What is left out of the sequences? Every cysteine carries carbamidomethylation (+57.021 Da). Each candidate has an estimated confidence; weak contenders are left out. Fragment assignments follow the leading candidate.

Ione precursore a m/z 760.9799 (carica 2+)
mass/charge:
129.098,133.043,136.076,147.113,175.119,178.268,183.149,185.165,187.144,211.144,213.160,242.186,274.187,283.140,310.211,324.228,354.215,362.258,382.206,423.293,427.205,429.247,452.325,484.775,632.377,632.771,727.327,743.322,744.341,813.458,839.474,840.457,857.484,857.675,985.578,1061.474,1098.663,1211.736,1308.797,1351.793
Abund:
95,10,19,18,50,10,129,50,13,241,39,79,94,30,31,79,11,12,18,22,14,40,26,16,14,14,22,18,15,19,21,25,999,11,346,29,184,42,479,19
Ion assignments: 857.484 y9, 1308.797 y13, 985.578 y10, 211.144 PI internal, 1098.663 y11, 183.149 PI-CO internal, 242.186 IK internal, 324.228 PII internal, 175.119 y1, 185.165 a2, 1211.736 y12, 429.247 y9 2+, 213.160 b2, 310.211 b3, 283.140 PGAG internal, 452.325 PIIK internal, 840.457 y9-NH3, 423.293 b4, 839.474 y9-H2O, 382.206 PGAGV internal, 484.775 y10-NH3 2+, 632.377 y6, 354.215 KPGA internal
Top candidate: IVPIIKPGAGVVTTR 99%
Chemical formula: C70H125N19O18
Theoretical neutral mass: 1519.9450 Da
Intensity explained: 87%
Order taken from the database: I1-V2, P7-A9, G10-T14

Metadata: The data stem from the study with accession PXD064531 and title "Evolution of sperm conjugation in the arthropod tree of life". Sample conditions: organism: Cuerna striata; material: spermatostyles (pooled from several males); extract: SDS-PAGE gel slice, in-gel tryptic digest; fraction: gel slice 3. Cleavage enzyme: trypsin. Acquired on Orbitrap Fusion Lumos.